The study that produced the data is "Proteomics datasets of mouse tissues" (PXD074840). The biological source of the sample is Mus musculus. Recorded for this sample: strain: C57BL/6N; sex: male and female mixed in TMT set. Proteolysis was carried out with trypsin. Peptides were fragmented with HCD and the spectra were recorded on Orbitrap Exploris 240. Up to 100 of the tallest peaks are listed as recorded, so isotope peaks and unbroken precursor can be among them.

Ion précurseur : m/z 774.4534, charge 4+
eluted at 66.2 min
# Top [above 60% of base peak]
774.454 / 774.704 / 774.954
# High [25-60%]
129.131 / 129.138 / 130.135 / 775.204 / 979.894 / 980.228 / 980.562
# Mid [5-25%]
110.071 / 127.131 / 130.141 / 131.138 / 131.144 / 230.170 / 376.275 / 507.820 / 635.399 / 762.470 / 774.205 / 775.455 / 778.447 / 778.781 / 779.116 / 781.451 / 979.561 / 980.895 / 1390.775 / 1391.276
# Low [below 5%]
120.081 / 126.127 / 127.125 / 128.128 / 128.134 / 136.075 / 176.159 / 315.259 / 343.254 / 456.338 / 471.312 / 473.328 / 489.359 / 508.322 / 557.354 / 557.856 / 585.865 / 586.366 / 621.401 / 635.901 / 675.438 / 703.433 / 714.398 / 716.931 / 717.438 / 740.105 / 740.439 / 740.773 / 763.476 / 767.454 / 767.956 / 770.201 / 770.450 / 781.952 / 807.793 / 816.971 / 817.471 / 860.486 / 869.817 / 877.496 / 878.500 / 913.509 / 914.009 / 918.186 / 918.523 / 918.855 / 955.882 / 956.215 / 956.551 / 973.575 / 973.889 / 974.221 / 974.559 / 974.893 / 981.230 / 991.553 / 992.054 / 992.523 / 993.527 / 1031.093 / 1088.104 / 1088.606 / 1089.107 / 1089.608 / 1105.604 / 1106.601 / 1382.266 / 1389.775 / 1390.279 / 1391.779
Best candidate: [+229.1629]-LQGK[+229.1629]EVGVYEALK[+229.1629]DDSWLK[+229.1629]
Chance of being right: 99%
Molecular formula: C131[13C]16H236N28[15N]4O39
Share of listed intensity explained: 71%
Cleavages seen: 16 of 18
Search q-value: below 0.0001
Observed mass: 3093.784 Da
Order not shown by the fragments: G3-K4, L12-K13
Ion assignments:
y(1) 376.28
y(2) 489.36
y(3) 675.44
y(4) 762.47
y(5) 877.50
y(6) 992.52
y(9)²⁺ 767.45
y(11)²⁺ 913.51
y(13)²⁺ 991.55
y(15)²⁺ 1105.60
y(18)³⁺ 918.19
b(1) 343.25
b(2) 471.31
b(5)²⁺ 507.82
b(6)²⁺ 557.35
b(7)²⁺ 585.87
b(8)²⁺ 635.40
b(9)²⁺ 716.93
b(10)²⁺ 781.45
b(11)²⁺ 816.97
b(14)³⁺ 740.11
b(15)³⁺ 778.45
a(1) 315.26
precursor-NH3⁴⁺ 770.20
precursor⁴⁺ 774.45
imm(Y) 136.08
cleaved tag 230.17
tag reporter 126.13
tag reporter 127.13
tag reporter 127.13
tag reporter 128.13
tag reporter 128.13
tag reporter 129.13
tag reporter 129.14
tag reporter 130.14
tag reporter 130.14
tag reporter 131.14
tag reporter 131.14
b(5)²⁺ isotope 508.32
b(6)²⁺ isotope 557.86
b(7)²⁺ isotope 586.37
b(8)²⁺ isotope 635.90
b(9)²⁺ isotope 717.44
b(14)³⁺ isotope 740.44
b(14)³⁺ 2nd isotope 740.77
y(4) isotope 763.48
y(9)²⁺ isotope 767.96
precursor-NH3⁴⁺ isotope 770.45
precursor⁴⁺ isotope 774.70
precursor⁴⁺ 2nd isotope 774.95
precursor⁴⁺ 3rd isotope 775.20
b(15)³⁺ isotope 778.78
b(15)³⁺ 2nd isotope 779.12
b(10)²⁺ isotope 781.95
b(11)²⁺ isotope 817.47
y(5) isotope 878.50
y(11)²⁺ isotope 914.01
y(18)³⁺ isotope 918.52
y(18)³⁺ 2nd isotope 918.86
y(13)²⁺ isotope 992.05
y(6) isotope 993.53